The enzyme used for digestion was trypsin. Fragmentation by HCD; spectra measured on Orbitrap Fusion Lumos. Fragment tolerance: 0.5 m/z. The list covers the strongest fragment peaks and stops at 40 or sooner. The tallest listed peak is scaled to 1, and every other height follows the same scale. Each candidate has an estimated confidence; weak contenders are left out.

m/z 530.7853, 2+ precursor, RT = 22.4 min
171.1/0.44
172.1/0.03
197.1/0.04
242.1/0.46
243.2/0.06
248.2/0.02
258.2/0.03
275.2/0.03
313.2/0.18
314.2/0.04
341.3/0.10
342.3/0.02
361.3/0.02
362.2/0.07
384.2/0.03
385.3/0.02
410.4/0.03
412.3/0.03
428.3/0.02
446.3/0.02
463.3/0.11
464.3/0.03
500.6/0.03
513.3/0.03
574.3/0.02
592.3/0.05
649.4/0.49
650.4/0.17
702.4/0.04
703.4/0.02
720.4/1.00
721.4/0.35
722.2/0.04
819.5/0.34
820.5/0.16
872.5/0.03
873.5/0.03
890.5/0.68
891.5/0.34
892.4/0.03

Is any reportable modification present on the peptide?
The answer is no.

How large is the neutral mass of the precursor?
Applying (m/z − 1.00728) × 2 yields 1059.556 Da.

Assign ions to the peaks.
171.1  b2
242.1  b3
258.2  y2-NH3
275.2  y2
313.2  a4
341.3  b4
362.2  y3
384.2  a5
410.4  y8²⁺
412.3  b5
446.3  y4-NH3
463.3  y4
464.3  y4 iso1
574.3  y5-H2O
592.3  y5
649.4  y6
650.4  y6 iso1
702.4  y7-H2O
720.4  y7
721.4  y7 iso1
819.5  y8
820.5  y8 iso1
872.5  y9-H2O
873.5  y9-NH3
890.5  y9
891.5  y9 iso1

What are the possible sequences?
1. AVAVAGETSQK | 99%

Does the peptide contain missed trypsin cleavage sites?
None were missed.

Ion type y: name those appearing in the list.
y2, y3, y4, y5, y6, y7, y8 and y9.

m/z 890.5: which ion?
Identity of m/z 890.5: y9 - the last 9 residues (AVAGETSQK), charge 1+.

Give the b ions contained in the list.
b2, b3, b4 and b5.